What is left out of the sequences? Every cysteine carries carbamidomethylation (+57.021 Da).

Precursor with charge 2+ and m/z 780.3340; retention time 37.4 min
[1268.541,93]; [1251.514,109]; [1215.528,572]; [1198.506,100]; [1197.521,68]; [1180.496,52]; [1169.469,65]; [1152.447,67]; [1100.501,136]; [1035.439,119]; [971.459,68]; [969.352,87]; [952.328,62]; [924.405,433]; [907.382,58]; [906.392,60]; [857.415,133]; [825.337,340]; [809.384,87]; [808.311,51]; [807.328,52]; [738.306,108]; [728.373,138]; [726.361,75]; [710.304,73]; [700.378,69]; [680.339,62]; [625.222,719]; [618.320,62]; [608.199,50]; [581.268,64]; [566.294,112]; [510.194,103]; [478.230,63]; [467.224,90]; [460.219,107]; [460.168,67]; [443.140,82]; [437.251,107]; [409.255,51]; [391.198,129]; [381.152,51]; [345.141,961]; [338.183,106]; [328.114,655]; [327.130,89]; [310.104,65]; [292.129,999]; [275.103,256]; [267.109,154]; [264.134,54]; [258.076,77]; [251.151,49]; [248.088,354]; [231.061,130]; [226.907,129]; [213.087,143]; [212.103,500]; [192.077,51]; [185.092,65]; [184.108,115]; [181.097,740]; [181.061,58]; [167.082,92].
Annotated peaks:
- 248.088: y2
- 345.141: y3
- 460.168: y4
- 969.352: y8
- 1169.469: y10
- 1268.541: y11
- 292.129: b2
- 391.198: b3
- 478.230: b4
- 728.373: b6
- 857.415: b7
- 971.459: b8
- 1100.501: b9
- 1215.528: b10
- 231.061: y2-NH3
- 327.130: y3-H2O
- 328.114: y3-NH3
- 443.140: y4-NH3
- 952.328: y8-NH3
- 1152.447: y10-NH3
- 1251.514: y11-NH3
- 275.103: b2-NH3
- 460.219: b4-H2O
- 1197.521: b10-H2O
- 1198.506: b10-NH3
- 264.134: a2
- 700.378: a6
- 184.108: internal-PN-CO
- 185.092: internal-DP-CO
- 212.103: internal-PN
- 213.087: internal-DP
- 251.151: internal-IH
- 267.109: internal-HE
- 338.183: internal-SIH
- 381.152: internal-HEN
- 437.251: internal-VSIH
- 467.224: internal-SIHE
- 510.194: internal-HENE
Putative peptide: YQVSIHENEDPND
Certainty: 0.99
Modified residues: none
Mass error: -0.1 ppm
Cleavages seen: 10 of 12
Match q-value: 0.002
Source protein: Sodium/potassium-transporting ATPase subunit alpha (A4LAB2)
Precursor neutral mass: 1558.653 Da
Residues the ladder does not order: Y1-Q2, N12-D13

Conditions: Species of origin: Doryteuthis pealeii. Enzyme used for proteolysis: trypsin. Fragmentation: HCD; instrument: Orbitrap Exploris 480.